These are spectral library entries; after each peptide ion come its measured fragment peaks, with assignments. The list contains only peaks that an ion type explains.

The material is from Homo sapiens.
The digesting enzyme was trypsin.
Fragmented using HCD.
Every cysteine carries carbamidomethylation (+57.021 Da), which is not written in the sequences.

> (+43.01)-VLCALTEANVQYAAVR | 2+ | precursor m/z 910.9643
232.074 10 int. CA
242.149 6 int. AAV
256.165 25 b2
274.121 13 int. LC
274.186 13 y2
285.155 61 int. ANV
345.158 33 int. LCA
345.224 20 y3
416.195 29 b3
416.260 19 y4
458.241 6 int. LCAL
487.232 58 b4
579.324 24 y5
600.315 24 b5
683.352 17 b6-H2O
701.365 9 b6
707.382 38 y6
774.384 5 y14-H2O++
806.451 18 y7
812.393 13 b7-H2O
920.491 48 y8
991.529 76 y9
1114.551 13 b10
1120.572 56 y10
1204.603 7 y11-NH3
1221.619 100 y11
1316.691 5 y12-H2O
1334.703 39 y12
1388.713 5 y13-NH3
1405.739 27 y13
1565.775 7 y14
Conf.: confident, 99%

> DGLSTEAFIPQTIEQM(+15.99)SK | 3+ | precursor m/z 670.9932
120.081 15 imm. F
173.055 4 b2
198.123 5 int. PQ-CO
226.118 42 int. PQ
258.143 6 a3
286.139 22 b3
302.132 5 int. TEA
309.155 4 int. PQT-H2O
327.164 13 int. PQT
348.153 11 int. EAF
355.160 4 b4-H2O
373.171 5 b4
381.178 6 y3
389.165 6 int. STEA
449.202 6 int. TEAF
507.264 17 y9-CH4SO++
509.240 6 y4
518.222 5 int. IEQM(+15.99)
530.258 36 y9-H2O++
539.265 100 y9++
574.282 5 y5-CH4SO
595.805 12 y10++
620.269 6 y5-H2O
638.278 46 y5
656.289 14 b7-H2O
674.297 12 b7
687.365 5 y6-CH4SO
751.366 21 y6
803.358 15 b8-H2O
821.363 19 b8
852.409 57 y7
916.438 6 b9-H2O
963.447 5 y8-NH3
980.469 6 y8
1059.512 13 y9-H2O
1060.509 16 y9-H2O M+1
1077.522 83 y9
1190.594 4 y10
Conf.: confident, 99%

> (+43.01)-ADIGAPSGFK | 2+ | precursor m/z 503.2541
120.081 10 imm. F
129.102 20 y1-H2O
130.086 8 y1-NH3
147.113 19 y1
171.113 5 int. IG
185.092 6 int. PS
226.119 13 int. GAP
230.077 36 b2
242.113 6 int. PSG
242.149 6 int. IGA
286.140 5 int. DIG
294.181 15 y2
315.167 7 a3
343.161 5 b3
351.203 15 y3
357.177 4 int. DIGA
389.182 13 int. PSGF
400.182 5 b4
438.235 10 y4
517.277 11 y5-H2O
535.288 100 y5
606.324 17 y6
645.335 4 y7-H2O
663.346 99 y7
776.429 9 y8
891.456 9 y9
Conf.: confident, 99%